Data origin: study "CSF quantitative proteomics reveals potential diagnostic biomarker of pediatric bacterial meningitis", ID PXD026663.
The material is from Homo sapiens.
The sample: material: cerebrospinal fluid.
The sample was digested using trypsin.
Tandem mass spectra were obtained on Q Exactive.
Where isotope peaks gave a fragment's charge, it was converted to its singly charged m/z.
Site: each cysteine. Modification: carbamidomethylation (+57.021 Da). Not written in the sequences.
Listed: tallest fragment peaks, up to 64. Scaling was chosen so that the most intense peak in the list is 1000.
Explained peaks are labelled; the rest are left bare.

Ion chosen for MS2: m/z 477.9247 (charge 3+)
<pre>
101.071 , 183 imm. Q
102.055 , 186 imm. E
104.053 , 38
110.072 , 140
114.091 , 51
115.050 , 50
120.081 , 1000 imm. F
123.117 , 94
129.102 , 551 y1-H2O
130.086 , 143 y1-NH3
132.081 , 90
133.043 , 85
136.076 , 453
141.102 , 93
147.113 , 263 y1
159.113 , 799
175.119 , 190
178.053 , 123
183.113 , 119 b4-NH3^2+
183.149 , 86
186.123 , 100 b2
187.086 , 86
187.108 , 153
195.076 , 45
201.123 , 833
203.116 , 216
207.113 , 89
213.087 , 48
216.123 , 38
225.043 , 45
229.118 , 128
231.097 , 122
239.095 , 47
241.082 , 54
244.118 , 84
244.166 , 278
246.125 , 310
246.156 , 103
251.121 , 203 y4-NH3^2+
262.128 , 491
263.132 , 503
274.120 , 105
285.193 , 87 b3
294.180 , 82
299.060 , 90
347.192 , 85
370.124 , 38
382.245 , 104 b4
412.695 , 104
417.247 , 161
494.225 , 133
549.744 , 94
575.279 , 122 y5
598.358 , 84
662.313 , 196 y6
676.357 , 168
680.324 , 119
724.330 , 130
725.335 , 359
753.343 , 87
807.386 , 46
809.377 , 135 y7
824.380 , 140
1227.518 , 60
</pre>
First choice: GKVPLQFSGQNEK
Confidence: 0.99
Other possibilities: none
Modified residues: none
Chemical formula: C63H102N18O20
Explained intensity: 30%
Backbone bonds with an ion: 7 of 12
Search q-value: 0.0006
Source protein: Tolloid-like protein 1 (TLL1, O43897)
Residues: 130-142
Taxon: Homo sapiens
Measured neutral mass: 1430.752 Da
Stretches of unproven order: G1-K2, L5-Q6, G9-E12